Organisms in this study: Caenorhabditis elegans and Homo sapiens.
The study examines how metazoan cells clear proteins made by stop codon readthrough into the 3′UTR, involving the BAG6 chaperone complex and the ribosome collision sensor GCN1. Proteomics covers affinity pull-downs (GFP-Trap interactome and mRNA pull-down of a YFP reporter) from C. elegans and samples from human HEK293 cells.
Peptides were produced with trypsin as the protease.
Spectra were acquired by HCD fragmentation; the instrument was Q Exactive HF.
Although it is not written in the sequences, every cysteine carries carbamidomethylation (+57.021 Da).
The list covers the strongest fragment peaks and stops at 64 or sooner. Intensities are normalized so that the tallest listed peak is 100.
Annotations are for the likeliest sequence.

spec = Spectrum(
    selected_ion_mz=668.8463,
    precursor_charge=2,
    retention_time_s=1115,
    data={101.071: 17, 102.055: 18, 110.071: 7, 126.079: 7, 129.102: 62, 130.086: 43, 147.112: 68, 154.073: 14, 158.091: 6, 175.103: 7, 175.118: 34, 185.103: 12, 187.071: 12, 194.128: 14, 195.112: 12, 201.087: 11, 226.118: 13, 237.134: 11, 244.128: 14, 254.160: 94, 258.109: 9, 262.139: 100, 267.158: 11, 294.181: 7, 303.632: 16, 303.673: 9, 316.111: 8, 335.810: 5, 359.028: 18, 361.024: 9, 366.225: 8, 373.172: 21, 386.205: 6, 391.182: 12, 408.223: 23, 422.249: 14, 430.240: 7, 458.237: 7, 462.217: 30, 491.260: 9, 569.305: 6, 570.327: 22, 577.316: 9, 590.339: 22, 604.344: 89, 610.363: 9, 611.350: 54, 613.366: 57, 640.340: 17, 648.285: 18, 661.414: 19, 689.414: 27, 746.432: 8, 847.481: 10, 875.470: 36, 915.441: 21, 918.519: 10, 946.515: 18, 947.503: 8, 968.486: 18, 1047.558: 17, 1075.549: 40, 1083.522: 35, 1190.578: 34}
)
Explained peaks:
| m/z | ion |
|---|---|
| 262.139 | y2 |
| 254.160 | b2 |
| 147.112 | y1 |
| 129.102 | y1-H2O |
| 130.086 | y1-NH3 |
| 1075.549 | b11 |
| 875.470 | b9 |
| 1083.522 | y11 |
| 1190.578 | b12 |
| 462.217 | y4 |
| 689.414 | b7 |
| 590.339 | b6 |
| 373.172 | y3-H2O |
| 915.441 | y9 |
| 661.414 | a7 |
| 102.055 | imm. E |
| 946.515 | b10 |
| 648.285 | y6 |
| 1047.558 | a11 |
| 422.249 | b4 |
| 244.128 | y2-H2O |
| 187.071 | GE internal |
| 391.182 | y3 |
| 237.134 | b2-NH3 |
| 201.087 | EA internal |
| 918.519 | a10 |
| 847.481 | a9 |
| 258.109 | GEA internal |
| 316.111 | AED internal |
| 746.432 | b8 |
Peptide call: PRPAPAVGEAEDK
ID confidence: 99%
Chemical formula: C57H93N17O20
Calculated mass: 1335.6783 Da
Precursor error: -0.2 ppm
Share of listed intensity explained: 60%
Cleavages seen: 9 of 12
Protein match: Y-box-binding protein 3 (YBX3, P16989)
Organism: Homo sapiens
Neutral mass: 1335.678 Da